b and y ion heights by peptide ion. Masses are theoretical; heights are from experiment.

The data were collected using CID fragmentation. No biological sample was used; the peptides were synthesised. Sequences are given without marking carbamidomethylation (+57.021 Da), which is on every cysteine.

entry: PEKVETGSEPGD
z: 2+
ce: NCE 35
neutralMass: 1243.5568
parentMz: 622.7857
peak_mz: [957.452, 288.119, 583.309, 662.263, 527.756, 684.356, 828.410, 556.267, 574.259, 355.198, 741.378, 1018.469, 454.266, 890.374, 561.215, 791.305, 227.103, 417.162, 479.230, 504.194, 191.066, 371.193, 1147.511]
y: [100, 63, 22, 17, 14, 13, 11, 9, 8, 6, 6, 6, 5, 5, 4, 4, 3, 3, 3, 2, 1, 1, 1]
assignment: ["b9+", "y3+", "b5+", "y7+", "b10++", "b6+", "b8+", "b11++", "y11++", "b3+", "b7+", "y10+", "b4+", "y9+", "y6+", "y8+", "b2+", "y4+", "b9++", "y5+", "y2+", "b7++", "y11+"]

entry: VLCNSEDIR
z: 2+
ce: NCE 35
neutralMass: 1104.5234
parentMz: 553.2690
peak_mz: [447.193, 893.378, 288.203, 733.348, 503.735, 818.335, 373.190, 213.160, 487.233, 619.305, 532.273, 403.230, 175.119, 574.265, 931.419, 703.308, 1006.462]
y: [100, 89, 54, 48, 32, 27, 23, 19, 19, 17, 11, 9, 5, 3, 3, 2, 2]
assignment: ["y7++", "y7+", "y2+", "y6+", "y8++", "b7+", "b3+", "b2+", "b4+", "y5+", "y4+", "y3+", "y1+", "b5+", "b8+", "b6+", "y8+"]

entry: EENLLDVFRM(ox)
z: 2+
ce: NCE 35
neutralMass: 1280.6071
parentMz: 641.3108
peak_mz: [683.318, 796.402, 469.223, 568.291, 322.154, 599.304, 1116.568, 486.219, 1023.529, 813.399, 714.330, 909.486, 373.135, 512.268, 558.788, 960.467, 259.092, 576.790]
y: [100, 81, 77, 33, 21, 19, 17, 12, 12, 11, 7, 7, 5, 5, 5, 5, 3, 1]
assignment: ["y5+", "y6+", "y3+", "y4+", "y2+", "b5+", "b9+", "b4+", "y8+", "b7+", "b6+", "y7+", "b3+", "y8++", "b9++", "b8+", "b2+", "y9++"]